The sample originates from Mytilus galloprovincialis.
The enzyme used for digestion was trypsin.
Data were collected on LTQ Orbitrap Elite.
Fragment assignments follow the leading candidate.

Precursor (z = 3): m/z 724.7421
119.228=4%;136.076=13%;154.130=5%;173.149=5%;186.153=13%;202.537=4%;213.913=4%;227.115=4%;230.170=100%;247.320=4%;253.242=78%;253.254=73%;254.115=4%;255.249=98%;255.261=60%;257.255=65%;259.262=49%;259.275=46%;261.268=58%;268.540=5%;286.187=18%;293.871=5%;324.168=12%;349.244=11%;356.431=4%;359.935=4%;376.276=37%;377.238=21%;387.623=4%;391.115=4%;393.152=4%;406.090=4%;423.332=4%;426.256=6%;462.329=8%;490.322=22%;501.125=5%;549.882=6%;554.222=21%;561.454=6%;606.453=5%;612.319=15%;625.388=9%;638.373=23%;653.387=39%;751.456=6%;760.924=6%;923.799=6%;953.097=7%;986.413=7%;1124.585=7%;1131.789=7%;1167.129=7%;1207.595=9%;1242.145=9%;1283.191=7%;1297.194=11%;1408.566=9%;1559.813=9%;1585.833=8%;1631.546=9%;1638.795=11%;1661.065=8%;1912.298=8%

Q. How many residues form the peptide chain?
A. Residue count: 14.

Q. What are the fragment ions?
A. 376.276 y1 +K[TMT6plex], 638.373 y3 +FD, 751.456 y4 +I, 377.238 b1 +[TMT6plex]-F, 490.322 b2 +I, 653.387 b3 +Y, 612.319 b8++, 349.244 a1, 462.329 a2, 625.388 a3, 136.076 immonium Y, 230.170 tag ion

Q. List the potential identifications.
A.
  [TMT6plex]-FIYPSRDDVVIFDK[TMT6plex], 0.99

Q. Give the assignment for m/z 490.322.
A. m/z 490.322 = b2; the first 2 residues (FI), charge 1+.

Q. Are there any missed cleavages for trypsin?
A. 1, on the C-terminal side of R6.

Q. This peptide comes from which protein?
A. ATP-binding cassette sub-family B member 10, mitochondrial (MGAL_10B041774, A0A8B6GCI9), residues 340 to 353.